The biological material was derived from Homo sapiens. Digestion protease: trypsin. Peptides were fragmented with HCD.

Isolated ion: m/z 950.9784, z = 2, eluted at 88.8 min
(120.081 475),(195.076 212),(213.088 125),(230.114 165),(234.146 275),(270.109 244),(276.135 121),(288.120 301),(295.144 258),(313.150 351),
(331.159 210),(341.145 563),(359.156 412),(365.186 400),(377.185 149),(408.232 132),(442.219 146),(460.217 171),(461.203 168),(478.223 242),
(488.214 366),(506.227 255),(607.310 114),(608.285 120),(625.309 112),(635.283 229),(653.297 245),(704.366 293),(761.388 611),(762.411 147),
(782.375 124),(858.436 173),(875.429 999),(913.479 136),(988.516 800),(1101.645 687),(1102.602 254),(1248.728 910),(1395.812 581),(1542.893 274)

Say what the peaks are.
{"234.146": "y2", "365.186": "y3", "607.310": "y5", "704.366": "y6", "761.388": "y7", "875.429": "y8", "988.516": "y9", "288.120": "b3", "359.156": "b4", "506.227": "b5", "653.297": "b6", "213.088": "b2-H2O", "270.109": "b3-H2O", "341.145": "b4-H2O", "488.214": "b5-H2O", "635.283": "b6-H2O", "331.159": "a4", "478.223": "a5", "230.114": "internal TGA", "276.135": "internal GAF", "295.144": "internal FF", "377.185": "internal TGAF", "408.232": "internal FFL", "442.219": "internal FFF", "461.203": "internal EIMS", "120.081": "immonium F"}

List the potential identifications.
ETGAFFFLINGPEIMSK (99%)

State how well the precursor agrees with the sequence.
Against the calculated m/z of 950.9793, the error is -1.0 ppm.

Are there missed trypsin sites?
Zero missed sites.

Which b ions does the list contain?
b3, b4, b5 and b6.

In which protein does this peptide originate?
Transitional endoplasmic reticulum ATPase (VCP, P55072), residues 261 to 277.